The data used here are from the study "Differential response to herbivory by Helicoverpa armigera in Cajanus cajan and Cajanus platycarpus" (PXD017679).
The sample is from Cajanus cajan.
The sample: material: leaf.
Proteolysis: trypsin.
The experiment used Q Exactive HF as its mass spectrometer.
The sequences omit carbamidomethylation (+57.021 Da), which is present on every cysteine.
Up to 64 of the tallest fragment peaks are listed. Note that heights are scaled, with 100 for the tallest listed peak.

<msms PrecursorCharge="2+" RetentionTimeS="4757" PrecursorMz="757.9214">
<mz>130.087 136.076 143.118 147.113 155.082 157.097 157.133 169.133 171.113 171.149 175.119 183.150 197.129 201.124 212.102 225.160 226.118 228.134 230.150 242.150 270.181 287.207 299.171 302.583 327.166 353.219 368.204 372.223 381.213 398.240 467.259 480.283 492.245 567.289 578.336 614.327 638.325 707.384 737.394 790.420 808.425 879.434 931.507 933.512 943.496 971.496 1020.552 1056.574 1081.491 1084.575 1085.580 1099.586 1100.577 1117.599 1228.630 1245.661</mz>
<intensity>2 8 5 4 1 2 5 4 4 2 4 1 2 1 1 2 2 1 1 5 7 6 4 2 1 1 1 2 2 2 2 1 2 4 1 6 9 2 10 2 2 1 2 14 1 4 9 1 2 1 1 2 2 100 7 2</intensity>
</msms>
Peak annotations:
175.119 → y1 +R
567.289 → y5
638.325 → y6 +A
737.394 → y7 +V
933.512 → y9 +PV
467.259 → y9^2
1020.552 → y10 +S
1117.599 → y11 +P
1245.661 → y12 +Q
157.097 → b2 +VG
270.181 → b3 +I
398.240 → b4 +Q
1099.586 → y11-18
1100.577 → y11-17
1228.630 → y12-17
614.327 → y12-18^2
381.213 → b4-17
143.118 → internal GI-28
169.133 → internal PV-28
171.113 → internal GI
197.129 → internal PV
226.118 → internal QP
242.150 → internal IQ
299.171 → internal GIQ
480.283 → internal PSPVV
First choice: VGIQPSPVVAAFSSR
Estimated confidence: high
Theoretical neutral mass: 1513.8253 Da
Mass error: +2.0 ppm
Matched intensity: 76%
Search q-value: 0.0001
From protein: Subtilisin-like protease (KK1_010726, A0A151TWM2)
Position in protein: 386-400
Observed mass: 1513.828 Da
Order not shown by the fragments: V1-G2, P7-V8, A11-S14